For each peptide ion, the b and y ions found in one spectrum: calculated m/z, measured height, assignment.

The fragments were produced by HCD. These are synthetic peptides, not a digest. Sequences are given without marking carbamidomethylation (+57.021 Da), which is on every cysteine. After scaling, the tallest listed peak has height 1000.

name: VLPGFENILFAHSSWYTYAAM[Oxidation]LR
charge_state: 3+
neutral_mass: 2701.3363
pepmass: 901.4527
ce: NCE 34
mz: [175.119, 213.160, 288.203, 310.213, 367.234, 514.302, 870.472, 1004.487]
intensity: [293, 63, 1000, 134, 91, 94, 116, 308]
label: ["y(1)", "b(2)", "y(2)", "b(3)", "b(4)", "b(5)", "b(8)", "y(8)"]

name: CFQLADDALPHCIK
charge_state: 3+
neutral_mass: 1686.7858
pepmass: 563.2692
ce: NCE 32
mz: [147.113, 260.197, 279.147, 308.106, 327.673, 420.228, 436.165, 477.247, 534.761, 549.249, 557.286, 620.286, 654.339, 767.423, 838.460, 850.340, 921.377, 953.487, 1068.514, 1139.551]
intensity: [502, 178, 127, 251, 351, 237, 247, 107, 68, 34, 300, 107, 1000, 228, 165, 46, 93, 54, 18, 35]
label: ["y(1)", "y(2)", "y(4)^2", "b(2)", "y(5)^2", "y(3)", "b(3)", "y(8)^2", "y(9)^2", "b(4)", "y(4)", "b(5)", "y(5)", "y(6)", "y(7)", "b(7)", "b(8)", "y(8)", "y(9)", "y(10)"]

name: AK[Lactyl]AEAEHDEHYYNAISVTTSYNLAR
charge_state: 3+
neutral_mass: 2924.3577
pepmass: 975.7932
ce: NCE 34
mz: [175.119, 272.160, 343.198, 472.240, 595.757, 677.289, 723.378, 758.821, 815.842, 824.426, 851.361, 924.406, 925.474, 1024.542, 1111.574, 1127.530, 1224.658, 1295.695, 1409.738, 1572.802]
intensity: [560, 441, 207, 87, 295, 211, 185, 123, 335, 206, 388, 126, 442, 187, 1000, 72, 395, 138, 242, 138]
label: ["y(1)", "b(2)", "b(3)", "b(4)", "b(10)^2", "b(11)^2", "y(6)", "b(12)^2", "b(13)^2", "y(7)", "b(14)^2", "b(8)", "y(8)", "y(9)", "y(10)", "y(19)^2", "y(11)", "y(12)", "y(13)", "y(14)"]

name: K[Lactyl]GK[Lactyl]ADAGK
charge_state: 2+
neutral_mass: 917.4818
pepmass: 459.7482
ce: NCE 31
mz: [147.113, 204.134, 258.145, 275.171, 331.179, 390.198, 458.261, 461.235, 529.298, 644.325, 661.352, 715.362, 718.373, 772.384]
intensity: [530, 609, 271, 894, 28, 372, 564, 378, 146, 332, 337, 39, 1000, 66]
label: ["y(1)", "y(2)", "b(2)", "y(3)", "y(6)^2", "y(4)", "b(3)", "y(5)", "b(4)", "b(5)", "y(6)", "b(6)", "y(7)", "b(7)"]

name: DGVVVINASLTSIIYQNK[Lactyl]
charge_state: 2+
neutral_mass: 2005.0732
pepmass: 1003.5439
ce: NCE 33
mz: [173.056, 272.124, 371.193, 470.261, 583.345, 737.383, 818.451, 867.985, 917.520, 1635.895]
intensity: [22, 902, 112, 55, 32, 19, 908, 120, 83, 1000]
label: ["b(2)", "b(3)", "b(4)", "b(5)", "b(6)", "y(5)", "y(14)^2", "y(15)^2", "y(16)^2", "y(14)"]

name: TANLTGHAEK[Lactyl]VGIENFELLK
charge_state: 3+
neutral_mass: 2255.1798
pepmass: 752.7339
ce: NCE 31
mz: [147.113, 173.092, 187.144, 260.197, 287.135, 373.281, 400.219, 501.267, 502.324, 503.284, 548.275, 558.288, 581.329, 597.809, 626.320, 649.392, 681.387, 682.862, 695.347, 745.909, 763.435, 766.384, 781.427, 804.405, 849.957, 877.939, 892.477, 895.427, 928.991, 942.460, 985.533, 1005.562, 1042.555, 1055.544, 1062.583, 1078.073, 1095.543, 1161.651, 1194.611, 1251.633, 1361.767, 1364.717, 1561.847, 1755.928]
intensity: [424, 1000, 66, 263, 393, 210, 140, 62, 140, 22, 327, 35, 61, 52, 118, 161, 116, 13, 191, 337, 365, 139, 456, 87, 63, 20, 559, 373, 332, 173, 74, 203, 232, 8, 735, 93, 262, 114, 108, 198, 40, 8, 33, 14]
label: ["y(1)", "b(2)", "y(3)^2", "y(2)", "b(3)", "y(3)", "b(4)", "b(5)", "y(4)", "y(8)^2", "b(10)^2", "b(6)", "y(10)^2", "b(11)^2", "b(12)^2", "y(5)", "y(11)^2", "b(13)^2", "b(7)", "y(12)^2", "y(6)", "b(8)", "y(13)^2", "b(15)^2", "y(14)^2", "b(16)^2", "y(7)", "b(9)", "y(16)^2", "b(17)^2", "y(17)^2", "y(8)", "y(18)^2", "b(19)^2", "y(9)", "y(19)^2", "b(10)", "y(10)", "b(11)", "b(12)", "y(11)", "b(13)", "y(13)", "y(15)"]